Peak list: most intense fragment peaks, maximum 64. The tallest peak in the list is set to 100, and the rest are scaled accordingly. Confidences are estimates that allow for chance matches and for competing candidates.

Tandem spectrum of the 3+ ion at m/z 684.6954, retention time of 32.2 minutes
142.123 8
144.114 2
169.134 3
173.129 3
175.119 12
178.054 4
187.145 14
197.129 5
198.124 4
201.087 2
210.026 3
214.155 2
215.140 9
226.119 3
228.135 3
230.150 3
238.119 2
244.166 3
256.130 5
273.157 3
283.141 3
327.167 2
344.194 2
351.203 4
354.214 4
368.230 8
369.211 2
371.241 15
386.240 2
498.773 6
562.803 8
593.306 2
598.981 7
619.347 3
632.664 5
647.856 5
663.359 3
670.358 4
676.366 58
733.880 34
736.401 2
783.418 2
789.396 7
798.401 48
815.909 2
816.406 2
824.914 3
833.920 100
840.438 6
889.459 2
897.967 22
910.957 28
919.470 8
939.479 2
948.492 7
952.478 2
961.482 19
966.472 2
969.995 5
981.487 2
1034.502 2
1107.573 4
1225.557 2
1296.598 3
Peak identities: 175.119 [y1 +R] | 371.241 [y3 +PV] | 783.418 [y6 +PWE] | 840.438 [y7 +G] | 498.773 [y8^2 +R] | 562.803 [y10^2 +GA] | 619.347 [y11^2 +I] | 647.856 [y12^2 +G] | 676.366 [y13^2 +G] | 733.880 [y14^2 +D] | 798.401 [y15^2 +E] | 833.920 [y16^2 +A] | 919.470 [y17^2 +K(carb)] | 969.995 [y18^2 +T] | 215.140 [b2 +IT] | 386.240 [b3 +K(carb)] | 939.479 [b18^2] | 354.214 [y3-NH3] | 1107.573 [y10-NH3] | 789.396 [y15-H2O^2] | 824.914 [y16-H2O^2] | 910.957 [y17-NH3^2] | 961.482 [y18-NH3^2] | 197.129 [b2-H2O] | 368.230 [b3-H2O] | 369.211 [b3-NH3] | 187.145 [a2] | 201.087 [int AE] | 228.135 [int GGI] | 273.157 [int TK(carb)] | 344.194 [int TK(carb)A]
Peptide matches:
  ITK(carb)AEDGGIGARGPWEPVR, 90%
Monoisotopic mass: 2051.0548 Da
Share of listed intensity explained: 77%
Measured neutral mass: 2051.064 Da

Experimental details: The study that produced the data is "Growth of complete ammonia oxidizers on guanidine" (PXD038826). Organism(s): Candidatus Nitrospira inopinata. Proteomics of the comammox bacterium Nitrospira inopinata grown on guanidine or ammonium as sole substrate. The design compares protein expression between the two substrate treatments, with replicate cultures. Enzyme used for proteolysis: trypsin. Which instrument and fragmentation? Q Exactive HF and HCD.